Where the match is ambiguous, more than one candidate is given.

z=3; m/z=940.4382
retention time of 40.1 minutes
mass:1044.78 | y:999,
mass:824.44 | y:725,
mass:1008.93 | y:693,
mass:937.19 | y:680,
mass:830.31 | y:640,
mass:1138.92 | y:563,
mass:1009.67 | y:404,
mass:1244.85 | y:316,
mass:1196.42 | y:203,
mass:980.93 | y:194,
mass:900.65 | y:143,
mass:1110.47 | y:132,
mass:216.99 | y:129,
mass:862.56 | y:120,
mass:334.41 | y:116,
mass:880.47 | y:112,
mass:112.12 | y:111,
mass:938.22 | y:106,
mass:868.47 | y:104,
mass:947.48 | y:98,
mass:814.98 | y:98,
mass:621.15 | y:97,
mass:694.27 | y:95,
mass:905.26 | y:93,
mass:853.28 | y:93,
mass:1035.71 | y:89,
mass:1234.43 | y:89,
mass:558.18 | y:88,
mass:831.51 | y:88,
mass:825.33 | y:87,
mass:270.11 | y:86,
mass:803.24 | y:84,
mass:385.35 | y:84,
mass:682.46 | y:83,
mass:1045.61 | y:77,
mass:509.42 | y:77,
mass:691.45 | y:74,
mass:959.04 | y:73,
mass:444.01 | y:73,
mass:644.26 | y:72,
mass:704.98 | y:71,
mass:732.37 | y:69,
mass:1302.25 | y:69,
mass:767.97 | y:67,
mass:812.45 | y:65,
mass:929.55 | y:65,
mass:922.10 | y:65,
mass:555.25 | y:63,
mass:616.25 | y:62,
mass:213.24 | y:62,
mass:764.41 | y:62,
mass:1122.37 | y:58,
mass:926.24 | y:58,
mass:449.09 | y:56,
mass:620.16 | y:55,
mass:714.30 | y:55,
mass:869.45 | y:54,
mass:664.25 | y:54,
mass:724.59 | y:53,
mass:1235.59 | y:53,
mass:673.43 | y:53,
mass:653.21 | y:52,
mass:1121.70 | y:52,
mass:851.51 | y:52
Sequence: SEDPDGMAGSPQPGPSQGEVQTPAAPRR, high
Modifications: none | Mass error: -0.4 ppm | Explained intensity: 62% | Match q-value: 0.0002
Peak annotations:
334.41: y_6++
449.09: y_8++
824.44: y_16++
937.19: y_18++
980.93: y_19++
1008.93: y_20++
673.43: y_20+++
1044.78: y_21++
1110.47: y_22++
1138.92: y_23++
1196.42: y_24++
1244.85: y_25++
830.31: y_25+++
1302.25: y_26++
216.99: b_2
732.37: b_7
803.24: b_8
947.48: b_10
1035.71: y_21-H2O++
714.30: b_7-H2O
929.55: b_10-H2O

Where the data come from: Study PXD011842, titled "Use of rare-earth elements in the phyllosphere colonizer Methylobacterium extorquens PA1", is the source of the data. Sample origin: Methylorubrum extorquens PA1. Conditions of this sample: strain: PA1; material: bacterial cells. The enzyme used for digestion was trypsin. Run on Orbitrap Fusion, fragmented with HCD. Fragments were measured at unit resolution, so match them within 0.5 m/z.